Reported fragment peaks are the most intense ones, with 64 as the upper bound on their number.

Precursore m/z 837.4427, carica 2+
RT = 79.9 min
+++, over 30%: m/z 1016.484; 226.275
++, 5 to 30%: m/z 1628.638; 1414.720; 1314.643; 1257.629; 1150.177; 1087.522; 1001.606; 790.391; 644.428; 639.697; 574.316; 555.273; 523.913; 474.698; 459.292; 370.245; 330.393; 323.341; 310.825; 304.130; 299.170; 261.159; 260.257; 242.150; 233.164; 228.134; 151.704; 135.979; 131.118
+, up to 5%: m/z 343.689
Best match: IFVGGLAPETDDAQLK (prob. 99%)
Matched peaks:
  1016.48 y9
  233.16 a2
  261.16 b2
  1087.52 y10
  1314.64 y13
  228.13 int GGL
  790.39 y7
  370.25 y3-H2O
  1257.63 y12
  299.17 int GGLA
  459.29 y4
  574.32 y5
  242.15 int QL

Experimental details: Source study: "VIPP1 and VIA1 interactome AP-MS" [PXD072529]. Species in the dataset: Synechocystis sp. PCC 6803 and Chlamydomonas reinhardtii. Experimental condition: extract: co-immunoprecipitation eluate, in-gel trypsin digest. Proteins were subjected to digestion with trypsin. Tandem mass spectra were obtained by HCD.